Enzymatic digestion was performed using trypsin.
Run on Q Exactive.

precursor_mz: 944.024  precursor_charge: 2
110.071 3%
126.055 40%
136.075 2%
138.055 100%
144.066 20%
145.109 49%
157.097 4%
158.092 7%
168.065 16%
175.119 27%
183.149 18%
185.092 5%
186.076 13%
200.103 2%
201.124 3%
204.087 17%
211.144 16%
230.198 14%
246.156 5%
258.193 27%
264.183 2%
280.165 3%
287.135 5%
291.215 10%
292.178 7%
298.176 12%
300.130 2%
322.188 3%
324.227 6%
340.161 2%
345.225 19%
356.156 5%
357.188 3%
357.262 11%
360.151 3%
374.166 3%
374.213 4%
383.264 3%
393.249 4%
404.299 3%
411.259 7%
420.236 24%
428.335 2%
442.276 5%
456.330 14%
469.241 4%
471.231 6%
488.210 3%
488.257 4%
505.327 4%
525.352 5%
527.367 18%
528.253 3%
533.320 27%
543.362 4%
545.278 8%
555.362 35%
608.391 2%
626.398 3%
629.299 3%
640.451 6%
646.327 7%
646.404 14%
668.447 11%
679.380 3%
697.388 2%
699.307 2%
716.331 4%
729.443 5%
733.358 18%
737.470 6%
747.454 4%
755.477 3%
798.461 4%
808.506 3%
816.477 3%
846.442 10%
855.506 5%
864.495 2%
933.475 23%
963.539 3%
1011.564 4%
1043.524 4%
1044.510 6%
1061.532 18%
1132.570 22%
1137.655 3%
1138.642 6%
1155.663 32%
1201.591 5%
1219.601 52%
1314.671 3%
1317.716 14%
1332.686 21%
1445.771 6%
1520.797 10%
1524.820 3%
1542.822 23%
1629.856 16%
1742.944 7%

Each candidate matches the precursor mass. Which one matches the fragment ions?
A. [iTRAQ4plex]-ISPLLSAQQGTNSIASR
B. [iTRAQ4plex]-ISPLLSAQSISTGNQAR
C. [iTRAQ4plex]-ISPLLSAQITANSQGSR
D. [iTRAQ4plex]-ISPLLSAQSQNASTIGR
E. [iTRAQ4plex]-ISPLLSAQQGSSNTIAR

Best fit: B
Matched b and y ions stand at 15 for A, 22 for B, 15 for C, 16 for D and 16 for E.

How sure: high, 99%
Identified fragments:
- cleaved tag, 145.109
- int SP-CO, 157.097
- y1-NH3, 158.092
- y1, 175.119
- int PL-CO, 183.149
- int SP, 185.092
- int AQ, 200.103
- int LS, 201.124
- int PL, 211.144
- a1, 230.198
- y2, 246.156
- b1, 258.193
- int SPL-H2O, 280.165
- int SAQ, 287.135
- int SPL, 298.176
- int GNQ, 300.130
- int PLL, 324.227
- b2, 345.225
- y3-NH3, 357.188
- int STGN, 360.151
- int SAQS, 374.166
- y3, 374.213
- int SPLL, 411.259
- b3, 442.276
- y4-NH3, 471.231
- y4, 488.257
- a4, 527.367
- y5-NH3, 528.253
- y5, 545.278
- b4, 555.362
- y6-NH3, 629.299
- a5, 640.451
- y6, 646.327
- b5, 668.447
- y7-NH3, 716.331
- y7, 733.358
- b6-H2O, 737.470
- b6, 755.477
- b7-H2O, 808.506
- y8, 846.442
- y9, 933.475
- y10-H2O, 1043.524
- y10-NH3, 1044.510
- y10, 1061.532
- y11, 1132.570
- b10-NH3, 1137.655
- y12-H2O, 1201.591
- y12, 1219.601
- y13-H2O, 1314.671
- y13, 1332.686
- y14, 1445.771
- y15-H2O, 1524.820
- y15, 1542.822
- y16, 1629.856